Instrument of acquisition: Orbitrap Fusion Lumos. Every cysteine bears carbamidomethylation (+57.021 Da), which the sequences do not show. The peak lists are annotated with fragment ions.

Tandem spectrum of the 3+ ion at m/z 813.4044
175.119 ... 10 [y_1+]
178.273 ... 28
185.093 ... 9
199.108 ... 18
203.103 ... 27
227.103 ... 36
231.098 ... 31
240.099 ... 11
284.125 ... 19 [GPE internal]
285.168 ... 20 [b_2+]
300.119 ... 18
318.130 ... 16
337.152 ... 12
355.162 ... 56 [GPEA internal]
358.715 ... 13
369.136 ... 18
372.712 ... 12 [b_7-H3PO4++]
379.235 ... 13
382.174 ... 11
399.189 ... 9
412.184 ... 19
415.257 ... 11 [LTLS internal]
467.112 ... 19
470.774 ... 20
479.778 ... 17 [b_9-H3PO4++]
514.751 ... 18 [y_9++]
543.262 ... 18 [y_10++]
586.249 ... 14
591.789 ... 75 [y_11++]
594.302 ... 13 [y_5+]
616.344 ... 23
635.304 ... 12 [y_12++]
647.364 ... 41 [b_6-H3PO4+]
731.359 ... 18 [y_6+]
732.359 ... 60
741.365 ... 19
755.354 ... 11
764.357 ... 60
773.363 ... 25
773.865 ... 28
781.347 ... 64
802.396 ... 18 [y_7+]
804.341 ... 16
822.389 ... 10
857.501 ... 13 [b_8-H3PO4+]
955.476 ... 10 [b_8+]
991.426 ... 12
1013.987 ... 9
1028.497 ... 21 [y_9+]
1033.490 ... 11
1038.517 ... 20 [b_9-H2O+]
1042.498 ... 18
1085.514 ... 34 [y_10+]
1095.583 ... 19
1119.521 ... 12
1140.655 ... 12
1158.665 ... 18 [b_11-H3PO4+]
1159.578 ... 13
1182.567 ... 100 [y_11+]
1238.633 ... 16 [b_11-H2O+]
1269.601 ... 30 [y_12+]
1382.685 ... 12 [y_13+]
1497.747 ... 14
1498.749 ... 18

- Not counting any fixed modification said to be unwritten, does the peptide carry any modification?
  The answer is yes: phosphorylation on S6.

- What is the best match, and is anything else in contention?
  RQPPVS[Phospho]PLTLSPGPEAHQGFSR
Estimated probability: 0.99

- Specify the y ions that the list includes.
  y1, y5, y6, y7, y9, y10, y11, y12 and y13.

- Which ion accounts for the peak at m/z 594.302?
  Ion y_5+ is the peak at m/z 594.302: the last 5 residues (QGFSR), charge 1+.

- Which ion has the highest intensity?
  The peak at m/z 1182.567 is y_11+: the last 11 residues (PGPEAHQGFSR), charge 1+.

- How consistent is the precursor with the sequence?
  The theoretical value, m/z 813.4041, yields a relative error of +0.4 ppm.